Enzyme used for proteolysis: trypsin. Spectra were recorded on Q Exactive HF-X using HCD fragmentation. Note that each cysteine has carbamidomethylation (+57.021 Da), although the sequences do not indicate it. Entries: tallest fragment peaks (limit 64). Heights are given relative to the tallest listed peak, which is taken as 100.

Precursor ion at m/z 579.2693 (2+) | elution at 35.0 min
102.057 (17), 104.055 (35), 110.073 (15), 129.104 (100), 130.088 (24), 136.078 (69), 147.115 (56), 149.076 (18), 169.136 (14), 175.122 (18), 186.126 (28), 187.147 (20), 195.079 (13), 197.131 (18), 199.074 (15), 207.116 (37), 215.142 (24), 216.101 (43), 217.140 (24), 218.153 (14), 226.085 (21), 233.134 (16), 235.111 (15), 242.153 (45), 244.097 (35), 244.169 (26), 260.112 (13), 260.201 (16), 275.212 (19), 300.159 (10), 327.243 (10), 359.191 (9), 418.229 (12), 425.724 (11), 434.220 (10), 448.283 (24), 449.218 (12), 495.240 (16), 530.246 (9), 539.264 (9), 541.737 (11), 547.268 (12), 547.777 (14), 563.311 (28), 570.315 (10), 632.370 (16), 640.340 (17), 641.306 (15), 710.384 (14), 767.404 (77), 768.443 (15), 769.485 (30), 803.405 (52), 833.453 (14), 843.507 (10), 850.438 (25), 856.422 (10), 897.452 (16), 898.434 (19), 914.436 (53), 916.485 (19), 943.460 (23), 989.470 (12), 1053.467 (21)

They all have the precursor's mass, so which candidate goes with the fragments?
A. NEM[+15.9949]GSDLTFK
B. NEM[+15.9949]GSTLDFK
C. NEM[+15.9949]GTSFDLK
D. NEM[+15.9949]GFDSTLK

NEM[+15.9949]GFDSTLK (D).

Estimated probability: 99%
Interpreted peaks: 147.115: y1, 260.201: y2, 448.283: y4, 563.311: y5, 710.384: y6, 767.404: y7, 914.436: y8, 244.097: b2, 129.104: y1-H2O, 130.088: y1-NH3, 850.438: y8-CH4SO, 226.085: b2-H2O, 216.101: a2, 547.268: prec-CH4SO 2+, 102.057: immonium E, 104.055: immonium M